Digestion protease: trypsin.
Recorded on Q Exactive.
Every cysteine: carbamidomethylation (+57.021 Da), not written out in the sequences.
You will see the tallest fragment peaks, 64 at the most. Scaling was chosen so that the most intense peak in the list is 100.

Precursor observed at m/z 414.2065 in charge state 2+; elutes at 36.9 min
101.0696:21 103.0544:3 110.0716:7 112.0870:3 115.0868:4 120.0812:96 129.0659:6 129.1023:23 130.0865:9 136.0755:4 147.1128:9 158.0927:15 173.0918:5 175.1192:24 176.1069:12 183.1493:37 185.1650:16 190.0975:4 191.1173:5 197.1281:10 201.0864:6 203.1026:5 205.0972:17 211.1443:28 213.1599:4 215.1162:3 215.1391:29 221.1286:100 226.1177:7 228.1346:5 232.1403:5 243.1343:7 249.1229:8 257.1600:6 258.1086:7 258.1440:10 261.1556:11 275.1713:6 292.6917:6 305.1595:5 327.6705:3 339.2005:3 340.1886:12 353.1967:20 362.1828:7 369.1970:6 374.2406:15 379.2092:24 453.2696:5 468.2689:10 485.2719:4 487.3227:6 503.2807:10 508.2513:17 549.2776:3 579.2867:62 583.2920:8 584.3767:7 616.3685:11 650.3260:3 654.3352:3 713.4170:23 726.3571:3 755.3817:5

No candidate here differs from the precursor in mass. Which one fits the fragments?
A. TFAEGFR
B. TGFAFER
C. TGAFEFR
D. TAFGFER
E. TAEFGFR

Candidate A, TFAEGFR. Matched ions (b and y): 6 for A, 2 for B, 2 for C, 4 for D and 4 for E.

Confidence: 0.99
Ions assigned: imm(R-NH3) 112.09 | imm(F) 120.08 | y1-NH3 158.09 | internal AE-CO 173.09 | y1 175.12 | internal AE 201.09 | internal GF 205.10 | a2 221.13 | b2 249.12 | internal AEG 258.11 | y2-NH3 305.16 | y3-NH3 362.18 | y3 379.21 | y4 508.25 | y5 579.29 | y6 726.36
Looks chimeric with: LVFGATADVHGR, 3+, precursor 414.89. Ions: b2 213.16 | y2 232.14 | y3 369.20 | y4 468.27 | y5 583.29 | y6 654.34 | y7 755.38